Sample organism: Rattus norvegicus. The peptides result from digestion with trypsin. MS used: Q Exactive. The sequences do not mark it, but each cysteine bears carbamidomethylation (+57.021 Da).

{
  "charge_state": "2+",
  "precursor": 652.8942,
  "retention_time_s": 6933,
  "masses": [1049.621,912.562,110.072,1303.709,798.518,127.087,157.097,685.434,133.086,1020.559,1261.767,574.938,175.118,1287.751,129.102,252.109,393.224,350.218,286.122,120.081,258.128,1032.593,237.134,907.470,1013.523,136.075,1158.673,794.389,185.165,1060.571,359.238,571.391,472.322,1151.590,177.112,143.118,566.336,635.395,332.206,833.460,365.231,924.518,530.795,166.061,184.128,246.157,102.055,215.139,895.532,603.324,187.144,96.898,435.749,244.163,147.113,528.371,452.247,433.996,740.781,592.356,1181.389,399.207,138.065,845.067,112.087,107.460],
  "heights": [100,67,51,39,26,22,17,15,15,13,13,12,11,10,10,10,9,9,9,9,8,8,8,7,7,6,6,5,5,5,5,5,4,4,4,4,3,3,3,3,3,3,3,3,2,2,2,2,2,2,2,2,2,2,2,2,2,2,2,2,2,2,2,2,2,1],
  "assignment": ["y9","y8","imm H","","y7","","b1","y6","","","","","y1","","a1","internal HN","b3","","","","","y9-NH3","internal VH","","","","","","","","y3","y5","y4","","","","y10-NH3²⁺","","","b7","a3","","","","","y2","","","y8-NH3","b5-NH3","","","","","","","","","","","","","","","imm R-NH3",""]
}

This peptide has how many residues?
11 residues long.

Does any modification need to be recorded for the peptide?
Yes (carbamylation on the N-terminus).

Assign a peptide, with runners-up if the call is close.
{"(carb)-LVHNLNVILAR": "90%"}

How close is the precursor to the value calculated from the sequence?
Calculated m/z: 652.8935; error: +1.1 ppm.

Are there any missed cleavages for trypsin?
Missed sites: 0.

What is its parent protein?
Alpha-2-macroglobulin receptor-associated protein (Lrpap1, Q99068), residues 114 to 124.